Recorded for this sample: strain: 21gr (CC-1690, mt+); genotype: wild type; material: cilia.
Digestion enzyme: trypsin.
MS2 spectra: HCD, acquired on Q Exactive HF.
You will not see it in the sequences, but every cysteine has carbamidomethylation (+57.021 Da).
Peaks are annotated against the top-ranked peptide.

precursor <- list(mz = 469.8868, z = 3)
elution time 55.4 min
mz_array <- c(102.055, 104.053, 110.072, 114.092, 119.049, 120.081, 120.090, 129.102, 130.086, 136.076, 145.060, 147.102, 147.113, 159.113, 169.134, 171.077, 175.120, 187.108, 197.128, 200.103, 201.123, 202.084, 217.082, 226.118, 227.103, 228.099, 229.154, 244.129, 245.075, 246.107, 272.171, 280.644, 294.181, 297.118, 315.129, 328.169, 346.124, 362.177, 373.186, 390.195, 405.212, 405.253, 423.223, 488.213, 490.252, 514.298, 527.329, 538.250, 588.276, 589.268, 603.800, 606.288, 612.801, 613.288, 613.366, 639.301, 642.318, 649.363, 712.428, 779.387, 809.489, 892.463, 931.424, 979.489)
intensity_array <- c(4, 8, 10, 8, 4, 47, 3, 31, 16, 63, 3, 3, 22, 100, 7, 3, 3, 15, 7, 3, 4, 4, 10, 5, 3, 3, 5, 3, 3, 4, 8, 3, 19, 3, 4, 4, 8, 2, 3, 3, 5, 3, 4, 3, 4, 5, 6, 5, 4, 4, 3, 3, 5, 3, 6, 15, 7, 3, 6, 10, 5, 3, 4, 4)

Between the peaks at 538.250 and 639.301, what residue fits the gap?
Gap 101.051: threonine (T), residue mass 101.048.

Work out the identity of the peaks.
| m/z | ion |
|---|---|
| 147.113 | y_1 |
| 294.181 | y_2 |
| 423.223 | y_3 |
| 538.250 | y_4 |
| 639.301 | y_5 |
| 244.129 | b_2 |
| 606.288 | b_5 |
| 129.102 | y_1-18 |
| 130.086 | y_1-17 |
| 405.212 | y_3-18 |
| 226.118 | b_2-18 |
| 227.103 | b_2-17 |
| 373.186 | b_3-18 |
| 488.213 | b_4-17 |
| 588.276 | b_5-18 |
| 346.124 | int. TDE |
| 102.055 | imm E |
| 120.081 | imm F |
| 136.076 | imm Y |

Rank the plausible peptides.
1. DKFNTYTDEFK (confidence 99%)
Probably mixed in: MPVVIEPR/2 at m/z 470.77, with y_1 175.120, y_2 272.171, b_3 328.169, y_4 514.298, y_5 613.366, y_7 809.489